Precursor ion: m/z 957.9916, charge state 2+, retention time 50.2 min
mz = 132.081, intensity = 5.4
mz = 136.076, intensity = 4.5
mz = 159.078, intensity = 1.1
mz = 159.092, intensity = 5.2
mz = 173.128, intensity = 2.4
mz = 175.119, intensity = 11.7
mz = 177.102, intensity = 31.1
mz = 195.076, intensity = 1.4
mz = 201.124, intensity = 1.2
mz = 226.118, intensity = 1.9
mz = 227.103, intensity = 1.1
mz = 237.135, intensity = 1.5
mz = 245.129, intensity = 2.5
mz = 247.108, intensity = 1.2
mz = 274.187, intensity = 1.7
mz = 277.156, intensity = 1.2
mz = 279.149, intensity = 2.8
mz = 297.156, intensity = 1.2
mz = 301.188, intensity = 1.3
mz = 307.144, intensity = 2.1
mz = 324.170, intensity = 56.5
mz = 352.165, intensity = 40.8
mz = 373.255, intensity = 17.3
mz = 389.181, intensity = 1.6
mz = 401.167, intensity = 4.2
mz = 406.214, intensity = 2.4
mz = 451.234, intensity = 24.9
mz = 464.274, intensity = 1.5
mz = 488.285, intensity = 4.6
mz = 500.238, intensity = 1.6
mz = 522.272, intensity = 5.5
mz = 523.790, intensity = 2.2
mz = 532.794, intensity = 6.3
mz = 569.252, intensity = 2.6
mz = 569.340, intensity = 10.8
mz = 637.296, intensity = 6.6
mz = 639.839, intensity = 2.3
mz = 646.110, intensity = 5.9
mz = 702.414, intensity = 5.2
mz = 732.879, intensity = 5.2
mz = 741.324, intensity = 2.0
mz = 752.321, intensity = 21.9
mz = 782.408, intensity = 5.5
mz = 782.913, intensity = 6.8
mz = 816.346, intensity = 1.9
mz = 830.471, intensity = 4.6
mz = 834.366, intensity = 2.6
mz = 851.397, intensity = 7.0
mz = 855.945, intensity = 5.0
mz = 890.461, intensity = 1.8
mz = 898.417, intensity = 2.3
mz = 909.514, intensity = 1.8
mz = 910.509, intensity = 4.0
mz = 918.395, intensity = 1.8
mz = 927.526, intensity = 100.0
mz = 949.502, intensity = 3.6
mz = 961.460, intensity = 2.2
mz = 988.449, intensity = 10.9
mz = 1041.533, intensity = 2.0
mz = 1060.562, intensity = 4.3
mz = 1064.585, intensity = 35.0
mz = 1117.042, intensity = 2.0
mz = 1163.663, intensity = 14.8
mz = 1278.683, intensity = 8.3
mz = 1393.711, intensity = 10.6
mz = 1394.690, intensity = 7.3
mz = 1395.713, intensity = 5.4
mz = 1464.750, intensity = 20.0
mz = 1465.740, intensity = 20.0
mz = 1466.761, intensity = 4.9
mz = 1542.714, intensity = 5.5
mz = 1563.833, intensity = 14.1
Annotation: 175.119 [y1 +R] | 274.187 [y2 +V] | 373.255 [y3 +V] | 488.285 [y4 +D] | 702.414 [y6 +TL] | 830.471 [y7 +Q] | 927.526 [y8 +P] | 464.274 [y8 2+] | 1064.585 [y9 +H] | 532.794 [y9 2+] | 1163.663 [y10 +V] | 1278.683 [y11 +D] | 639.839 [y11 2+] | 1393.711 [y12 +D] | 1464.750 [y13 +A] | 732.879 [y13 2+] | 1563.833 [y14 +V] | 782.408 [y14 2+] | 855.945 [y15 2+ +F] | 352.165 [b2 +(+57.02)-FF] | 451.234 [b3 +V] | 522.272 [b4 +A] | 637.296 [b5 +D] | 752.321 [b6 +D] | 851.397 [b7 +V] | 988.449 [b8 +H] | 1542.714 [b13] | 909.514 [y8-H2O] | 910.509 [y8-NH3] | 523.790 [y9-H2O 2+] | 177.102 [a1] | 324.170 [a2] | 226.118 [internal PQ] | 237.135 [internal VH] | 401.167 [internal VADD] | 782.913 [y14 2+ isotope]
Ranked matches: {"(+57.02)-FFVADDVHPQTLDVVR": "85%"}
Mods: carbamidomethylation on the N-terminus; Chemical formula: C87H131N23O26; Monoisotopic mass: 1913.9636 Da; Explained intensity: 80%; Backbone bonds with an ion: 14 of 15

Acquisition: Protease: trypsin. The peptide ions were fragmented by HCD; the mass spectrometer was Q Exactive HF.